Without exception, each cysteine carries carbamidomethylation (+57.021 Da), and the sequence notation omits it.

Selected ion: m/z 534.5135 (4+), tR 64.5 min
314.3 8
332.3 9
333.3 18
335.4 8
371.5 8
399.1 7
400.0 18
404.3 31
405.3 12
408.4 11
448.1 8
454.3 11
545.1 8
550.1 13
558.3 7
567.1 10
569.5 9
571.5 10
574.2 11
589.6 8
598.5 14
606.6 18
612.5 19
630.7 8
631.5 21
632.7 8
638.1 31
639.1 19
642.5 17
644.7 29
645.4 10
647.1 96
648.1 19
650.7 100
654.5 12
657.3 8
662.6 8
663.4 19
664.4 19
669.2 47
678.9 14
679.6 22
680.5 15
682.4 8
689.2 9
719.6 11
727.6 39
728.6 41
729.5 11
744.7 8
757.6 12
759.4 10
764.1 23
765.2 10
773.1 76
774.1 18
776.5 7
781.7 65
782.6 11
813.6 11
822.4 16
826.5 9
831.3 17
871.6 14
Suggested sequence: WNEHIYPPHTTQGVAAGEK
How sure: 99%
Runners-up: none
Modifications: none
Error: +0.8 ppm
Protein match: Putative esterase/lipase (Bd0737, Q6MPV3)
Position in protein: 227-245
Organism: Bdellovibrio bacteriovorus
Ions assigned:
314.3 8 none
332.3 9 none
333.3 18 y3+
335.4 8 none
371.5 8 none
399.1 7 none
400.0 18 none
404.3 31 y4+
405.3 12 y4+ isotope
408.4 11 none
448.1 8 none
454.3 11 none
545.1 8 none
550.1 13 y11++
558.3 7 none
567.1 10 none
569.5 9 none
571.5 10 none
574.2 11 y6+
589.6 8 y12-H2O++
598.5 14 y12++
606.6 18 none
612.5 19 none
630.7 8 none
631.5 21 y7+
632.7 8 none
638.1 31 b10++ or y13-H2O++
639.1 19 none
642.5 17 none
644.7 29 none
645.4 10 none
647.1 96 y13++
648.1 19 none
650.7 100 y18+++
654.5 12 none
657.3 8 none
662.6 8 none
663.4 19 b5-NH3+
664.4 19 none
669.2 47 none
678.9 14 none
679.6 22 none
680.5 15 none
682.4 8 none
689.2 9 b11++
719.6 11 none
727.6 39 none
728.6 41 y14++
729.5 11 none
744.7 8 none
757.6 12 none
759.4 10 y8+
764.1 23 none
765.2 10 none
773.1 76 none
774.1 18 none
776.5 7 none
781.7 65 b13++
782.6 11 none
813.6 11 none
822.4 16 none
826.5 9 none
831.3 17 b14++
871.6 14 none

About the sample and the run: Enzymatic digestion was performed using trypsin. Fragmentation was carried out by CID. Fragments were measured at unit resolution, so match them within 0.5 m/z.